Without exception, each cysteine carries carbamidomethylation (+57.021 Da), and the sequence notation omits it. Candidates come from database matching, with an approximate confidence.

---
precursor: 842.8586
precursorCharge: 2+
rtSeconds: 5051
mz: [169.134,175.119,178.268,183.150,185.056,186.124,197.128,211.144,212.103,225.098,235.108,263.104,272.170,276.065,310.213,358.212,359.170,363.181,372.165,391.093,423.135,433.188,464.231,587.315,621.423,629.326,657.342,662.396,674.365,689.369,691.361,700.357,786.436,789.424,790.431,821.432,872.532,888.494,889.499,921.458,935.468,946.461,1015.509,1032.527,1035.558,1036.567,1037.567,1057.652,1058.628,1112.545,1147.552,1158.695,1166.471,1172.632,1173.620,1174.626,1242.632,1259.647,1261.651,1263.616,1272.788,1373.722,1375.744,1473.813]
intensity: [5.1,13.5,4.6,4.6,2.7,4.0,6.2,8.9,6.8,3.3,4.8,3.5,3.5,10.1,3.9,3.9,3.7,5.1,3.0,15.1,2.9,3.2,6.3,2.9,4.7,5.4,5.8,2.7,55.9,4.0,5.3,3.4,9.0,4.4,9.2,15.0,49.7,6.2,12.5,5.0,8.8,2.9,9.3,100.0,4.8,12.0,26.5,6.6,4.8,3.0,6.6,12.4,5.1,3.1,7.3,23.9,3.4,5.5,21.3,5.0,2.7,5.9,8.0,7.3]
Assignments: 175.119: y1, 363.181: y3, 464.231: y4, 674.365: y6, 821.432: y7, 935.468: y8, 1032.527: y9, 1147.552: y10, 263.104: b2, 423.135: b3, 657.342: y6-NH3, 1015.509: y9-NH3, 235.108: a2, 358.212: internal FPL, 359.170: internal PNF, 391.093: internal DCD
ID: FDCDDPNFPLTGMR
Posterior probability: 99%
Mods: only the fixed ones | Molecular formula: C72H105N19O24S2 | Calculated monoisotopic mass: 1683.7021 Da | Error: +0.3 ppm | Intensity explained: 42% | Bond coverage: 10 of 13 | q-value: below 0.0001 | Order not fixed by the main ion series: F1-D2, P9-L10, G12-M13

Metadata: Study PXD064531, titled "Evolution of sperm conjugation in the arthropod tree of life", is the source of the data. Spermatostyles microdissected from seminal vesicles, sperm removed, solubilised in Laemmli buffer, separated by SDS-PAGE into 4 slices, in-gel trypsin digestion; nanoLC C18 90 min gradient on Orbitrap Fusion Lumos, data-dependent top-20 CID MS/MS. Experimental condition: organism: Cuerna striata; material: spermatostyles (pooled from several males); extract: SDS-PAGE gel slice, in-gel tryptic digest; fraction: gel slice 2. For digestion, trypsin was used. Instrument | Orbitrap Fusion Lumos.